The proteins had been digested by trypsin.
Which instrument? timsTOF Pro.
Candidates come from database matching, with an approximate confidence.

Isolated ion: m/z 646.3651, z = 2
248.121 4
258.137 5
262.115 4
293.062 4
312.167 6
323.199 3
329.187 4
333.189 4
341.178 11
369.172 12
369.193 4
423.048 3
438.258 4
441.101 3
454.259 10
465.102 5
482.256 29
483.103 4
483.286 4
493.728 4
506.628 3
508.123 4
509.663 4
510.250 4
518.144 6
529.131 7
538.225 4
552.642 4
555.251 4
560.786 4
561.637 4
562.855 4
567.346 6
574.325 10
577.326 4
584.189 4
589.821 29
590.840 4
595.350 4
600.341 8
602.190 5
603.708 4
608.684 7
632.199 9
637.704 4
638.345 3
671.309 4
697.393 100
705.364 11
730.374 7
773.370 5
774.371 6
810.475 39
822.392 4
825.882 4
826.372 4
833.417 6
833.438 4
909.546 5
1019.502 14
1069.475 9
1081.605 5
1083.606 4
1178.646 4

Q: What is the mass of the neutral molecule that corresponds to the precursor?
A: 1290.716 Da, which is the difference m/z − 1.00728 multiplied by 2.

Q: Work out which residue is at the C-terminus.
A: R = arginine.

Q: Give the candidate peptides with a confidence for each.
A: LPGDVLPTGIPGR, very high, 99%

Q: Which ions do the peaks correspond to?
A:
y3 329.19
y6 600.34
y7 697.39
y8 810.48
y9 909.55
y11 1081.61
y12 1178.65
y12++ 589.82
b5 482.26
b6 595.35
y3-NH3 312.17
b6-H2O 577.33
a5 454.26
a6 567.35
internal-PGDV 369.17